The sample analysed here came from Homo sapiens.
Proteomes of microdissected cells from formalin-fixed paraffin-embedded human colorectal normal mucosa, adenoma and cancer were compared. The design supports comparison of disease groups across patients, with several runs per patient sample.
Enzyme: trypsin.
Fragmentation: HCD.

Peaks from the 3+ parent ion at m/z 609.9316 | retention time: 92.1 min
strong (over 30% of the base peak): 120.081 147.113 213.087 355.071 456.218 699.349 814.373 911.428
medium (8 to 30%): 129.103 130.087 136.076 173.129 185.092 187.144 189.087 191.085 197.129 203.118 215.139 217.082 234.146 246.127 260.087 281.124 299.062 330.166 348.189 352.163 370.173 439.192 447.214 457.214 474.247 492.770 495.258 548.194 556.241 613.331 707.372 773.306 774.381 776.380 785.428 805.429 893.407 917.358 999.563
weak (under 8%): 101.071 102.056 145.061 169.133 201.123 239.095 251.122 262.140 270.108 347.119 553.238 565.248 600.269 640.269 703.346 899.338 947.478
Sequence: SGPGASGGSSGDPDGFFNSK 90%
Modified residues: none; Theoretical neutral mass: 1826.7707 Da; Precursor mass error: +1.2 ppm; Explained intensity: 55%; Organism: Homo sapiens; Neutral mass: 1826.773 Da
Peak assignments:
F immonium	120.08
y1-H2O	129.10
y1-NH3	130.09
b2	145.06
y1	147.11
DP-CO internal	185.09
DP internal	213.09
y2	234.15
SGD internal	260.09
GDP internal	270.11
b4-H2O	281.12
SSGD internal	347.12
y3	348.19
b5-H2O	352.16
b5	370.17
b6-H2O	439.19
y8-H2O++	447.21
y8++	456.22
y4	495.26
b8-H2O	553.24
b9-H2O	640.27
y6	699.35
y7	814.37
y8	911.43
b12	917.36